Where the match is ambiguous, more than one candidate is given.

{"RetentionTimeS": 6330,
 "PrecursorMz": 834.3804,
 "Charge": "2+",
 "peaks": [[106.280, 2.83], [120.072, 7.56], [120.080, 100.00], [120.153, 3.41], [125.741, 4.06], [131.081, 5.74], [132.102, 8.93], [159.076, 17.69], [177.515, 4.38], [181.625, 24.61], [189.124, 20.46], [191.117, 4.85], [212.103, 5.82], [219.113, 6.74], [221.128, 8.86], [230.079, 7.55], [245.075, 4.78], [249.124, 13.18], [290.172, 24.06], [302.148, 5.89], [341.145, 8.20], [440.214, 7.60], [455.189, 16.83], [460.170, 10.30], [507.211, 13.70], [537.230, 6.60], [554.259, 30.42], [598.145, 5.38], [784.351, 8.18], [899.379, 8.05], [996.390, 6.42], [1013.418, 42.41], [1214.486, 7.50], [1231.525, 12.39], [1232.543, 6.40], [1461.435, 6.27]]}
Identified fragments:
ion	m/z
y1+	132.102
y2+	189.124
y3+	290.172
b2+	212.103
b4+	455.189
b5+	554.259
b7+	784.351
b9+	1013.418
b11+	1231.525
b5-NH3+	537.230
b9-NH3+	996.390
b11-NH3+	1214.486
internal TG-CO	131.081
internal TG	159.076
internal FA-CO	191.117
internal FA	219.113
internal FT-CO	221.128
internal ND	230.079
internal FT	249.124
internal PDQ	341.145
internal PDQV	440.214
internal TEND	460.170
F immonium	120.080
Candidate: NPDQVTENDFAFTGL
Confidence: 99%
Modified residues: none
Formula: C73H106N18O27
Mass error: -0.7 ppm
Share of listed intensity explained: 80%
Bonds covered: 9 of 14
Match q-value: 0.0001
Precursor neutral mass: 1666.746 Da

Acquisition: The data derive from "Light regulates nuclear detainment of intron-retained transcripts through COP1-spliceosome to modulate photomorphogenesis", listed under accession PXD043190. The sample under study is from Arabidopsis thaliana. Conditions of this sample: genotype: DCS1 overexpression (YFP tag); treatment: immunoprecipitation bait DCS1 (YFP tag). Proteolysis was carried out with trypsin. Fragmentation was carried out by HCD, with Orbitrap Fusion as the instrument.